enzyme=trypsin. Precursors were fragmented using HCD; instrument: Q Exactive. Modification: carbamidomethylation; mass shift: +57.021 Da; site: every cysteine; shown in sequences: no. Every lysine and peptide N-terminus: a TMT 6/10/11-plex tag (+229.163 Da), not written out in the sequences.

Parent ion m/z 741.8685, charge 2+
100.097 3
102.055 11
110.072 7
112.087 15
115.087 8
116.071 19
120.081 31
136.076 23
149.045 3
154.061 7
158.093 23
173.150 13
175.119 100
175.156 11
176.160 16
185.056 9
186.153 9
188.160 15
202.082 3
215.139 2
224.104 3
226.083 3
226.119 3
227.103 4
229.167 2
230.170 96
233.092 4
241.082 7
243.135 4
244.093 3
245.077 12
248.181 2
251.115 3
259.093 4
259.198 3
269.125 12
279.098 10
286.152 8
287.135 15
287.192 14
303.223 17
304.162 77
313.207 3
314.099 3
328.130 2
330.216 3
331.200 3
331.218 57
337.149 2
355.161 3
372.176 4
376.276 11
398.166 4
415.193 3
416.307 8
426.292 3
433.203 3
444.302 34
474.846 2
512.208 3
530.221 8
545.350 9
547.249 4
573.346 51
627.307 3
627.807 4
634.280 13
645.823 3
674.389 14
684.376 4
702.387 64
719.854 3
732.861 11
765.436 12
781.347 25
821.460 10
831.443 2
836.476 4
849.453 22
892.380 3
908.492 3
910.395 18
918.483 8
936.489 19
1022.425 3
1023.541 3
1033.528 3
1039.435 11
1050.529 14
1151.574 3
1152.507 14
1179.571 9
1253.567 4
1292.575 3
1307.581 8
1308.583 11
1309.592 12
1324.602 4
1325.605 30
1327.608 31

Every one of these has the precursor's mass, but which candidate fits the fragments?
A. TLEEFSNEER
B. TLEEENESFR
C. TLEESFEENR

It is A, TLEEFSNEER. Matched b and y ion counts: 16 for A, 10 for B and 11 for C.

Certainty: secure
Interpreted peaks: y1 at 175.119; y2 at 304.162; y3 at 433.203; y4 at 547.249; y5 at 634.280; y6 at 781.347; y7 at 910.395; y8 at 1039.435; b1 at 331.218; b2 at 444.302; b3 at 573.346; b4 at 702.387; b5 at 849.453; b6 at 936.489; b7 at 1050.529; b8 at 1179.571; y1-NH3 at 158.093; y2-H2O at 286.152; y2-NH3 at 287.135; y3-H2O at 415.193; y4-NH3 at 530.221; y7-H2O at 892.380; b2-H2O at 426.292; b4-H2O at 684.376; b5-H2O at 831.443; b6-H2O at 918.483; a1 at 303.223; a2 at 416.307; a3 at 545.350; a4 at 674.389; a5 at 821.460; a6 at 908.492; a8 at 1151.574; precursor-H2O++ at 732.861; internal SN at 202.082; internal LE-CO at 215.139; internal NE-H2O at 226.083; internal EE-H2O at 241.082; internal LE at 243.135; internal NE at 244.093; internal EE at 259.093; internal LEE at 372.176; imm E at 102.055; imm R-NH3 at 112.087; imm F at 120.081; whole tag at 230.170